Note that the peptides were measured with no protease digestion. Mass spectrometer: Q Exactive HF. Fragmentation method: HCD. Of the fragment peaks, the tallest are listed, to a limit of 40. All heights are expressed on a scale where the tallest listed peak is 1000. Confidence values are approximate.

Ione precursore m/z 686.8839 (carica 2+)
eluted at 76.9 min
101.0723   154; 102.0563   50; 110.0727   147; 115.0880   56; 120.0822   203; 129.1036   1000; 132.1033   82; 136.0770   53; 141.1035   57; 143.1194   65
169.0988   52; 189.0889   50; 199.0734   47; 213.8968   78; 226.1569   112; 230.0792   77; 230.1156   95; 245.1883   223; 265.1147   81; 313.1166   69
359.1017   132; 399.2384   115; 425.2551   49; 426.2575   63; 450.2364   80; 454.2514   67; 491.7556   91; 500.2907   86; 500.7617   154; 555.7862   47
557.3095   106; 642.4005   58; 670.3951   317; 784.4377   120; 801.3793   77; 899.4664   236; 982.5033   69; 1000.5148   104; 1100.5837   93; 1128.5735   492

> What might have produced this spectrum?
REITGINDTQIL - 99%

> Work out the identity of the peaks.
101.07  Q immonium
102.06  E immonium
132.10  y1
230.08  internal ND
230.12  internal TQ
245.19  y2
399.24  b3
450.24  b8++
491.76  b9-H2O++
500.29  b4
500.76  b9++
555.79  b10-H2O++
557.31  b5
642.40  a6
670.40  b6
784.44  b7
899.47  b8
982.50  b9-H2O
1000.51  b9
1100.58  a10
1128.57  b10

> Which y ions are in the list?
y1 and y2.